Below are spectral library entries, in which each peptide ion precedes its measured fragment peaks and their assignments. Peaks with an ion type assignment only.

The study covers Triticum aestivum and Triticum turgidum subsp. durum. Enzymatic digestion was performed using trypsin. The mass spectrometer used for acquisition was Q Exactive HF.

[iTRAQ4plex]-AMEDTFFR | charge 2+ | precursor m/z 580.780
102.0546	3	E immonium
112.0866	3	R-NH3 immonium
120.0806	21	F immonium
145.1091	21	cleaved tag
158.0923	6	y1-NH3
175.1185	18	y1
188.1509	12	a1
216.1463	15	b1
305.1594	7	y2-NH3
322.1847	2	y2
347.1900	2	b2
448.2357	3	a3
452.2291	3	y3-NH3
469.2560	2	y3
476.2288	6	b3
570.3014	32	y4
591.2552	19	b4
674.2878	5	b5-H2O
685.3232	10	y5
692.3031	7	b5
814.3708	7	y6
839.3640	3	b6
945.4024	33	y7
1160.5554	100	prec
Assignment confidence: near certain